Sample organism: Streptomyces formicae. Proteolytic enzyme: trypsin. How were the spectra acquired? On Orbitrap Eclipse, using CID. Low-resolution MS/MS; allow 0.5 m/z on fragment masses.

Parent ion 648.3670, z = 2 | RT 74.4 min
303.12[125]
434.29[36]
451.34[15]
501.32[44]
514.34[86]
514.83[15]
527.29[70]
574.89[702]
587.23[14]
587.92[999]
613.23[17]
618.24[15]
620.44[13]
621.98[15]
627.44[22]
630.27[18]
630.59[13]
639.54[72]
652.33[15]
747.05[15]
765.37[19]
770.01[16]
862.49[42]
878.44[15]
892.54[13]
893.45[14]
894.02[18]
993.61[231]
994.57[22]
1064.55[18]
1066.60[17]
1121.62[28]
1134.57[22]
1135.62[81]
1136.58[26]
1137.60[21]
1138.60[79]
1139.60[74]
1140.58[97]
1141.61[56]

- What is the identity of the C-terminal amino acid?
  It is arginine (R).

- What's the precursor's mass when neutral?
  1294.719 Da. Working: subtract the proton mass 1.00728 from the m/z, then multiply by 2.

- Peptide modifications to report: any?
  Yes, report a TMTpro tag on the N-terminus.

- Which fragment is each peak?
  y3+ 303.12
b1+ 434.29
y5-NH3+ 514.34
y6-NH3+ 627.44
parent-H2O++ 639.54
y8+ 862.49
b6+ 993.61
b6+ isotope 994.57
b8+ 1121.62

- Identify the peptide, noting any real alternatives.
  (+304.21)-EAFLLDAGR [high]

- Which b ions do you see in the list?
  b1, b6 and b8.

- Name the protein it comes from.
  protein-serine/threonine phosphatase (KY5_4151c, A0A291QBT6), residues 153 to 161.

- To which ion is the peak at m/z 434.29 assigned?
  m/z 434.29 is assigned as b1+, that is, the first residue (E), charge 1+.